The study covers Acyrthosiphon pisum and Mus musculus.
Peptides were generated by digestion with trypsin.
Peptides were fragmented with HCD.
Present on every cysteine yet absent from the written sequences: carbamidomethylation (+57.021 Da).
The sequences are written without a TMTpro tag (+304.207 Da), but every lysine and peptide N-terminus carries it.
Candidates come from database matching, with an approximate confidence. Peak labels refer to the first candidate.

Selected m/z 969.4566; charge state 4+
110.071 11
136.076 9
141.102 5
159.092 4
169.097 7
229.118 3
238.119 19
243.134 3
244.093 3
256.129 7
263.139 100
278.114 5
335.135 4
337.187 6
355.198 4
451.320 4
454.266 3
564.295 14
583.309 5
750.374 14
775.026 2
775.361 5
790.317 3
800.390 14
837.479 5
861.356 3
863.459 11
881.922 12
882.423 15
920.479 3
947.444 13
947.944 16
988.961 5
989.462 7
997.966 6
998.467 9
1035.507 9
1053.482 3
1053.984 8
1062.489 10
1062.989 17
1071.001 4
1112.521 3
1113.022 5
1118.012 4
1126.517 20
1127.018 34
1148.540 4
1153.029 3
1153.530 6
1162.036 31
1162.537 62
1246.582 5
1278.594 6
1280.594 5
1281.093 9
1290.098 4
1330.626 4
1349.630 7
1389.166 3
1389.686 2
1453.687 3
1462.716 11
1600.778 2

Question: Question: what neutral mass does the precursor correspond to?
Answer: 3873.797 Da [(m/z − 1.00728) × 4].

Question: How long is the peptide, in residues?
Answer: Length: 32 residues.

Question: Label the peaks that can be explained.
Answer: y2 +PF = 263.139; b3 +GSD = 564.295; b4 +W = 750.374; b5 +L = 863.459; b6 +G = 920.479; b7 +D = 1035.507; b9 +QD = 1278.594; b10 +A = 1349.630; b11 +I = 1462.716; b12++ +H = 800.390; b13++ +Y = 881.922; b14++ +M = 947.444; b15++ +T = 997.966; b16++ +E = 1062.489; b17++ +Q = 1126.517; b18++ +A = 1162.036; y11-NH3 = 1280.594; y23-H2O++ = 1290.098; b15-H2O++ = 988.961; b16-H2O++ = 1053.482; b16-NH3++ = 1053.984; b17-NH3++ = 1118.012; b18-H2O++ = 1153.029; b18-NH3++ = 1153.530; b21-NH3++ = 1281.093; b22-NH3++ = 1330.626; int. AP-CO = 141.102; int. AP = 169.097; int. VE = 229.118; int. PAS-H2O = 238.119; int. EL = 243.134; int. DQ = 244.093; int. PAS = 256.129; int. NY = 278.114; int. NYG = 335.135; int. PASV = 355.198; int. PASVV = 454.266; int. PASVVE = 583.309; Imm-H = 110.071; Imm-Y = 136.076; Imm-W = 159.092; b13++ isotope = 882.423; b14++ isotope = 947.944; b15-H2O++ isotope = 989.462; b15++ isotope = 998.467; b16++ isotope = 1062.989; b17++ isotope = 1127.018; b18++ isotope = 1162.537

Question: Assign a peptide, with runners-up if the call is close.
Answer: GSDWLGDQDAIHYMTEQAPASVVELENYGMPF
Assignment confidence: almost certain